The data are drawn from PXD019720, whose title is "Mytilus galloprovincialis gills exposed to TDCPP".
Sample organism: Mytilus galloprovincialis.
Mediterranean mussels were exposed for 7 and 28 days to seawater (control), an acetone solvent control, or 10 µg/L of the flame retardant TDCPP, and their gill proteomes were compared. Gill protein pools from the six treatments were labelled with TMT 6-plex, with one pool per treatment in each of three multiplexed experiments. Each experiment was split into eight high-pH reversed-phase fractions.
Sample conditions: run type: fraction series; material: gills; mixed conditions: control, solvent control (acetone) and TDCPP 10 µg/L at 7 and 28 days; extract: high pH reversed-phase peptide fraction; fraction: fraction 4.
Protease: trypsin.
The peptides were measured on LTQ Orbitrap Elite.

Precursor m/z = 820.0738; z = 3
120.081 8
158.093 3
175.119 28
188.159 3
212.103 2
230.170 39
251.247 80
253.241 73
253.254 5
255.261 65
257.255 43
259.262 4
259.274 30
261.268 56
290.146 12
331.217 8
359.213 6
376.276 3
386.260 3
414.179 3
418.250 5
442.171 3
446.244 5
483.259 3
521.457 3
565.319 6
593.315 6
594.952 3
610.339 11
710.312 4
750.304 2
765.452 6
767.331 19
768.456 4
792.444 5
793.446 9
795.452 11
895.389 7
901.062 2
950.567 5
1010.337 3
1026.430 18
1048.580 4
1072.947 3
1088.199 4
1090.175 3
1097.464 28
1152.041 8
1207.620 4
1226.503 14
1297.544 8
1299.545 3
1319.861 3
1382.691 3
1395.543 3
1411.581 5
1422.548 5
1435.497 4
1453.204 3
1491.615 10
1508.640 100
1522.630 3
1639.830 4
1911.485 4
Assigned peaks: y1+ +R (175.119); y2+ +D (290.146); y6+ (710.312); y7+ +G (767.331); y8+ +Q (895.389); y9+ +M (1026.430); y10+ +A (1097.464); y11+ +E (1226.503); y12+ +A (1297.544); y13+ +N (1411.581); y14+ +P (1508.640); b1+ +[TMT6plex]-E (359.213); b2+ +S (446.244); b3+ +F (593.315); b4+ +K[TMT6plex] (950.567); y1-NH3+ (158.093); y7-NH3+ (750.304); y14-NH3+ (1491.615); a1+ (331.217); a2+ (418.250); a3+ (565.319); imm. F (120.081); whole tag (230.170)
Best match: [TMT6plex]-ESFK[TMT6plex]PNAEAMQGGSFEDR, 99%
Elemental formula: C100[13C]8H166N26[15N]2O35S; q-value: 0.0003; Species: Mytilus galloprovincialis; Stretches of unproven order: G13-E16